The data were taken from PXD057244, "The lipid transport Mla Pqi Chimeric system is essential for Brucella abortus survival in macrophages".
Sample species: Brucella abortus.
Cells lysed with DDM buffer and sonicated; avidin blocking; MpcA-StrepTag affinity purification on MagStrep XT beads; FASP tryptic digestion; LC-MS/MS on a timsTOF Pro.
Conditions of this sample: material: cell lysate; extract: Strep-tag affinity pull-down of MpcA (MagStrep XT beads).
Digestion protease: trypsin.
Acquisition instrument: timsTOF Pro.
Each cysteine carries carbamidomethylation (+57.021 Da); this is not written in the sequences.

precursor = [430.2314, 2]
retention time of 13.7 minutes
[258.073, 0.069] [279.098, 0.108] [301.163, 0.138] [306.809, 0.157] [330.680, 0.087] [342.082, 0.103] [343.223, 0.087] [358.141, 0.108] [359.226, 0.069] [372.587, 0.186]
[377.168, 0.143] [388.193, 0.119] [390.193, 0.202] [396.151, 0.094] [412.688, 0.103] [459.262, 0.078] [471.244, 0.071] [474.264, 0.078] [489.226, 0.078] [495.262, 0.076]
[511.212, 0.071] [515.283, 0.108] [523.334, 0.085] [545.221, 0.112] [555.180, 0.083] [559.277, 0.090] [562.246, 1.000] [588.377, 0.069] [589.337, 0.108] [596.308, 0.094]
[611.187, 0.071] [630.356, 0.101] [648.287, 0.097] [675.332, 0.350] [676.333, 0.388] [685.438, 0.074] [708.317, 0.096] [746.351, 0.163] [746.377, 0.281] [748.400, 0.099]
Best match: IAIDGGGEK, probability 99%
PTMs: none
Calculated monoisotopic mass: 858.4447 Da
Intensity explained: 34%
Bonds covered: 4 of 8
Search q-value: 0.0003
Taxon: Brucella abortus
Order taken from the database: D4-G5, G6-K9
Matched peaks: 562.25 = y6, 675.33 = y7, 746.38 = y8, 390.19 = y4, 545.22 = y6-NH3